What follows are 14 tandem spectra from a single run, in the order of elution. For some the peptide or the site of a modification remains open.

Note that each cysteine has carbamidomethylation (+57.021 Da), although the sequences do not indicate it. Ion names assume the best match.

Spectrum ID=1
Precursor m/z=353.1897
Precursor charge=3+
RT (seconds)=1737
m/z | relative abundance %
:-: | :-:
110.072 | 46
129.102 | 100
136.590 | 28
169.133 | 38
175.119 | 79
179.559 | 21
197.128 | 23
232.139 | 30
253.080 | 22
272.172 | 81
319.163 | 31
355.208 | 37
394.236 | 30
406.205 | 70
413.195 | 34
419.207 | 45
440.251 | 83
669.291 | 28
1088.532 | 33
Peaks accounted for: 175.119 (y1 +R); 272.172 (y2 +P); 136.590 (y2(2+)); 419.207 (y3 +M[Oxidation]); 440.251 (b4); 355.208 (y3-CH4SO)
Leading candidate: KPVDPTM[Oxidation]PR as its M+1 isotope 0.99

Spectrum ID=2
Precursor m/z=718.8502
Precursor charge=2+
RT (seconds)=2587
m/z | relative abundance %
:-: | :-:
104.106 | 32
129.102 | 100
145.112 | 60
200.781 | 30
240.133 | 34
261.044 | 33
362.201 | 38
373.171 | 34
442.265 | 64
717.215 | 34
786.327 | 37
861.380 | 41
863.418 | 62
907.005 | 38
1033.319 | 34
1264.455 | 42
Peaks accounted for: 362.201 (y4); 863.418 (y9); 373.171 (b3 +KED); 129.102 (y1-H2O); 240.133 (b2-H2O)
Leading candidate: KEDTVTADDVSGAK as its M+1 isotope 0.60

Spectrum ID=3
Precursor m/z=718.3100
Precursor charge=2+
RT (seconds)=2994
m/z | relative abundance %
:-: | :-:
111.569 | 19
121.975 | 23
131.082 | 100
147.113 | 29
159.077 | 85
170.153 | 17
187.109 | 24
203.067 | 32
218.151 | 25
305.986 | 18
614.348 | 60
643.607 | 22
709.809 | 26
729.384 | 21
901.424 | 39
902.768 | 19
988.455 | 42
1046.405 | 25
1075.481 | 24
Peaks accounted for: 147.113 (y1 +K); 218.151 (y2 +A); 614.348 (y6); 729.384 (y7 +D); 901.424 (y9 +GD); 988.455 (y10 +S); 1075.481 (y11 +S); 159.077 (b2 +SA); 131.082 (a2); 709.809 (parent-NH3(2+)); 203.067 (int. SD)
Leading candidate: SASDSSGDDPAEVAK 0.99

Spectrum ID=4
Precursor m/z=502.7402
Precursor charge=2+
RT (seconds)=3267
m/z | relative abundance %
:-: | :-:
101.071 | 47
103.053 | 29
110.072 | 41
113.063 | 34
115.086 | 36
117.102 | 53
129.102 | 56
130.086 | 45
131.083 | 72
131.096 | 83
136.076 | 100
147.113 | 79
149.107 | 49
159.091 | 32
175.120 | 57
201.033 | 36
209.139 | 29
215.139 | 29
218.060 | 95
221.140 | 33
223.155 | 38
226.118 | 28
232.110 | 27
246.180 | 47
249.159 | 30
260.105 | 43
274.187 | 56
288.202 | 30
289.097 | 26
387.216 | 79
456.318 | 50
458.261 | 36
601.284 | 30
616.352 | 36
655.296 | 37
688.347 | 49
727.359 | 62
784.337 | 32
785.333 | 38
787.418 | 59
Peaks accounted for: 147.113 (y1 +K); 246.180 (y2 +V); 458.261 (y4 +PD); 688.347 (y6 +ET); 787.418 (y7 +V); 218.060 (b2 +GC); 129.102 (y1-H2O); 130.086 (y1-NH3)
Leading candidate: GCVETPDVK 0.99

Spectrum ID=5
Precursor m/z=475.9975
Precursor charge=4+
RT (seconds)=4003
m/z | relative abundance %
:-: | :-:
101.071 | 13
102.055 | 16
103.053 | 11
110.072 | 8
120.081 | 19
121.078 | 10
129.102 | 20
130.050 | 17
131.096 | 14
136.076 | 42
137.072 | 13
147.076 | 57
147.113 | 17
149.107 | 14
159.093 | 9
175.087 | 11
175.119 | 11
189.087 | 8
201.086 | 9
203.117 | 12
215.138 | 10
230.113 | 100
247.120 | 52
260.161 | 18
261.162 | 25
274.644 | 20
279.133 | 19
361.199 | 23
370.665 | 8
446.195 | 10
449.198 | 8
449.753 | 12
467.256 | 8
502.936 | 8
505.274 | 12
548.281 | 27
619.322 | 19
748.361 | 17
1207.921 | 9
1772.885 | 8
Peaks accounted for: 175.119 (y1 +R); 548.281 (y4 +PEF); 274.644 (y4(2+)); 619.322 (y5 +A); 748.361 (y6 +E); 129.102 (b2(2+) +KK); 505.274 (b9(2+)); 101.071 (immonium Q); 102.055 (immonium E); 120.081 (immonium F)
Leading candidate: KKPEETPAQAAEAPEFR as its M+2 isotope 0.90

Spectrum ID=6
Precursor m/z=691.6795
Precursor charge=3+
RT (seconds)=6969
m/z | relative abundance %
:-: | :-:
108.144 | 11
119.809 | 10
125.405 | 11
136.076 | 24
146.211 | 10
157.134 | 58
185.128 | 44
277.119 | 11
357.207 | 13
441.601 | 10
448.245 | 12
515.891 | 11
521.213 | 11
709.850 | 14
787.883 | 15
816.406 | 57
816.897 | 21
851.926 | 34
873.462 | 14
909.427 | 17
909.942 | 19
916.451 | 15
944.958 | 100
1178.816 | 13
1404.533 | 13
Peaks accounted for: 709.850 (y13(2+)); 816.406 (y16(2+) +GGV); 851.926 (y17(2+) +A); 944.958 (y19(2+) +AD); 185.128 (b2 +AI); 157.134 (a2)
Leading candidate: AIADAGGVEALASEREDATAR 0.90

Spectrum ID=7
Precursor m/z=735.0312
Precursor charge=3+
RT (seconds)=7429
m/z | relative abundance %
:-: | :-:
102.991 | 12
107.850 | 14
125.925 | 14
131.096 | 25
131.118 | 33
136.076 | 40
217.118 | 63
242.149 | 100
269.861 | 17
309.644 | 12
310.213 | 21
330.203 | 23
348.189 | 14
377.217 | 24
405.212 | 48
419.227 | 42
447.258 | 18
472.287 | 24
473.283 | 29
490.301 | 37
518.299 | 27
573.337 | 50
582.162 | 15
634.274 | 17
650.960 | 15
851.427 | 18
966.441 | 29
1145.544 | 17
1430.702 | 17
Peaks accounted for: 472.287 (y4); 573.337 (y5 +T); 851.427 (y7 +YD); 966.441 (y8 +D); 242.149 (b2 +IQ); 136.076 (immonium Y)
Leading candidate: IQSQIHEASLEDYDTPLSR as its M+1 isotope 0.90

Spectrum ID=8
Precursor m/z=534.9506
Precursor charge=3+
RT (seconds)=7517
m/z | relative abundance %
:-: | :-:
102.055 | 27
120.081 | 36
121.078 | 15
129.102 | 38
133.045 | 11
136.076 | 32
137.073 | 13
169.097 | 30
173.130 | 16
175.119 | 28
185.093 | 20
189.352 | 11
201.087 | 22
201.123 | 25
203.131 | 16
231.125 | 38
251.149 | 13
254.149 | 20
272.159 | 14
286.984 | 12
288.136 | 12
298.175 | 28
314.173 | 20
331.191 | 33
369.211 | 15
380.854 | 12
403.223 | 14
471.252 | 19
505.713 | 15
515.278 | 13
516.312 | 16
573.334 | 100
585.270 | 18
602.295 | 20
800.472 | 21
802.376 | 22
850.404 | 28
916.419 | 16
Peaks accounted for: 175.119 (y1 +R); 516.312 (y4 +EVL); 573.334 (y5 +G); 471.252 (b4); 602.295 (b5 +M); 802.376 (b7 +AE); 916.419 (b8 +N); 585.270 (b5-NH3); 102.055 (immonium E)
Leading candidate: KVENMAENLGEVLR as its M+1 isotope 0.99

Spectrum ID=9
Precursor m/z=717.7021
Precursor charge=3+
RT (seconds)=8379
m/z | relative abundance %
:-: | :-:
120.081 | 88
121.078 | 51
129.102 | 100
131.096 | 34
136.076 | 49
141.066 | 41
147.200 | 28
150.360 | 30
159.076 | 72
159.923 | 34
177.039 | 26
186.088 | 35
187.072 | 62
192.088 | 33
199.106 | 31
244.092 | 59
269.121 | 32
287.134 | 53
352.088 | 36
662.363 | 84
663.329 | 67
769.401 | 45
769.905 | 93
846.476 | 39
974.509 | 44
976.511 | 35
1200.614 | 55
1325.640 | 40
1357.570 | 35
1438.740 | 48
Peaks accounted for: 662.363 (y6); 976.511 (y9 +GEK); 1325.640 (y12 +AYD); 663.329 (y12(2+)); 1438.740 (y13 +L); 769.401 (y14(2+) +V); 187.072 (b2 +GE); 244.092 (b3 +G); 159.076 (a2); 186.088 (int. AN); 120.081 (immonium F); 136.076 (immonium Y); 769.905 (y14(2+) 13C)
Leading candidate: GEGAANIVLAYDGEKPSFVGR as its M+1 isotope 0.85

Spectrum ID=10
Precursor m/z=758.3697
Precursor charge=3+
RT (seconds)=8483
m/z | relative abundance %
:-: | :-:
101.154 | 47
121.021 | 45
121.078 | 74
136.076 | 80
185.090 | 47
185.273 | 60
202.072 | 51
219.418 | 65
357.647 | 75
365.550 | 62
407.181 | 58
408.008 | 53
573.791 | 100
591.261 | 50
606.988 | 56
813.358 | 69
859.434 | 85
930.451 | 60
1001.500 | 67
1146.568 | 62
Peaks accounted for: 1146.568 (y10); 573.791 (y10(2+)); 357.647 (b6(2+)); 813.358 (b7 +V); 407.181 (b7(2+)); 136.076 (immonium Y)
Leading candidate: NHTDVM[Oxidation]VVVDPDDYPEVLAK as its M+1 isotope 0.60

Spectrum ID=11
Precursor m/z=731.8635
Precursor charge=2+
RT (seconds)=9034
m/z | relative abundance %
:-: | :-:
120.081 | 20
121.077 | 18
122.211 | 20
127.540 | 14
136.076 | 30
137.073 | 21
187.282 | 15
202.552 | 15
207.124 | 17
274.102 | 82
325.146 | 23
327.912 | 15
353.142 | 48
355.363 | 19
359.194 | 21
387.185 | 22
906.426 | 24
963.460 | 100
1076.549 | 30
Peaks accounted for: 906.426 (y7); 963.460 (y8 +G); 274.102 (b3 +TGD); 387.185 (b4 +L); 359.194 (a4)
Leading candidate: TGDLLGSWELSER 0.90

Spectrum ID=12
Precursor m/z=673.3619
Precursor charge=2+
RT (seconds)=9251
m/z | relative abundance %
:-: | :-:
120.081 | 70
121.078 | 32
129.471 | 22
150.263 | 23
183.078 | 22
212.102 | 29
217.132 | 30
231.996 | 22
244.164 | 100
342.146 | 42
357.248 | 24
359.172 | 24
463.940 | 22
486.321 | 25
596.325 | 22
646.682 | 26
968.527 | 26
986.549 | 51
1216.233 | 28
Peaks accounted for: 244.164 (y2 +PK); 357.248 (y3 +L); 986.549 (y9); 212.102 (b2 +NP); 359.172 (b3 +F); 342.146 (b3-NH3); 120.081 (immonium F)
Leading candidate: NPFSNLVTDLPK as its M+1 isotope 0.70

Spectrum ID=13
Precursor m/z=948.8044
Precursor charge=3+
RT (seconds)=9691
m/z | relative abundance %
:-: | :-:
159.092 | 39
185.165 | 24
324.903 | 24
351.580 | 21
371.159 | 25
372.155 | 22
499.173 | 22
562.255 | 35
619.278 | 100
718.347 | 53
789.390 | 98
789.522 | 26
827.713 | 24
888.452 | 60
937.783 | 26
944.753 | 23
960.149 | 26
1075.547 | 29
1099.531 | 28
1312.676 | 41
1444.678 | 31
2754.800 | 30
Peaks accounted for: 562.255 (y5); 619.278 (y6 +G); 718.347 (y7 +V); 789.390 (y8 +A); 888.452 (y9 +V); 1444.678 (y14); 1312.676 (b13); 371.159 (int. PSGE); 159.092 (immonium W)
Leading candidate: LTPPGITDYSPAVSPSGEWVAVGSNEGR as its M+1 isotope 0.90

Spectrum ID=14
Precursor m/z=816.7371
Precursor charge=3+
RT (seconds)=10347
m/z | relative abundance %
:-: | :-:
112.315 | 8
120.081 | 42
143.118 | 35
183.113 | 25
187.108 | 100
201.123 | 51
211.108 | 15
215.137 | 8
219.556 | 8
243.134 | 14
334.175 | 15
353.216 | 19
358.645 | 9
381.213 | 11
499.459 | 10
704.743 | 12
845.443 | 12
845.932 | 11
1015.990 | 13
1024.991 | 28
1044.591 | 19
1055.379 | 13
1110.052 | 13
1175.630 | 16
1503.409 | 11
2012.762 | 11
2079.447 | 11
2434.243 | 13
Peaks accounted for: 1044.591 (y9); 1175.630 (y10 +M); 845.443 (y16(2+)); 1024.991 (y19(2+) +EDD); 1110.052 (y21(2+) +GI); 1015.990 (y19-H2O(2+)); 211.108 (b2-H2O); 381.213 (b4-H2O); 201.123 (a2)
Leading candidate: EVGIEDDSGADALMLEALDKVEK as its M+1 isotope 0.60

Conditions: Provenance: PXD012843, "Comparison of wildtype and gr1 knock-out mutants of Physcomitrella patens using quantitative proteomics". The sample derives from Physcomitrium patens. 15N metabolic labelling of protonema, mill homogenisation, SDS extraction, FASP tryptic digestion; nanoLC C18 50 cm gradient on Q Exactive Plus, positive mode, top-12 HCD data-dependent acquisition. Sample conditions: material: protonema; treatment: high light; time: 1 h; mixed genotypes: wild type background (plastid roGFP2 sensor line) and gr1 knockout. Enzyme used for proteolysis: trypsin. Peptide fragmentation: HCD.